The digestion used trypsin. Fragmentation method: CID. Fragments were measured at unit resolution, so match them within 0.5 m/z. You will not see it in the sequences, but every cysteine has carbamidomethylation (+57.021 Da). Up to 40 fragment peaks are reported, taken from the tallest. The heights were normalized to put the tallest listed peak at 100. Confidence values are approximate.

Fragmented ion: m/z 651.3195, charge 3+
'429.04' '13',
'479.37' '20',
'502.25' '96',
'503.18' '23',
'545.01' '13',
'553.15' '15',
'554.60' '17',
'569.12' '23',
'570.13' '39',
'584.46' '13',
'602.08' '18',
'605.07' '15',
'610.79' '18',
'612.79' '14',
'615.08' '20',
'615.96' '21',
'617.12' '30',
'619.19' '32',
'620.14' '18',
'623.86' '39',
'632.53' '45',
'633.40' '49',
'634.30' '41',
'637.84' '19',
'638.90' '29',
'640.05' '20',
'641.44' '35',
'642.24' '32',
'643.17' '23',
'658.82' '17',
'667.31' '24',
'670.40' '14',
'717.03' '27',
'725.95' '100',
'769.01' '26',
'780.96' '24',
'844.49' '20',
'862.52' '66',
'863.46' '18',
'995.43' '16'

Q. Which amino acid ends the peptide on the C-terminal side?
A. R = arginine.

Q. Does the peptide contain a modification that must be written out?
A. Modifications to report: none.

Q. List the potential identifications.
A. DLYQVNMMLDNLPVMR, 99%

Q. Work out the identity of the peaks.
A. 479.37 is y8++, 502.25 is y4+, 545.01 is y9++, 554.60 is b9++, 610.79 is y10++, 619.19 is b5+, 667.31 is y11++, 717.03 is y12++ or b12-H2O++, 725.95 is b12++, 780.96 is y13++, 844.49 is y7+, 862.52 is y14++, 995.43 is b8+

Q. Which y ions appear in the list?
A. y4, y7, y8, y9, y10, y11, y13 and y14.

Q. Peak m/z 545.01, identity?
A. m/z 545.01 is assigned as y9++, that is, the last 9 residues (MLDNLPVMR), charge 2+.

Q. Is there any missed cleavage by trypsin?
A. None.

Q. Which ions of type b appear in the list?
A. b5, b8, b9 and b12.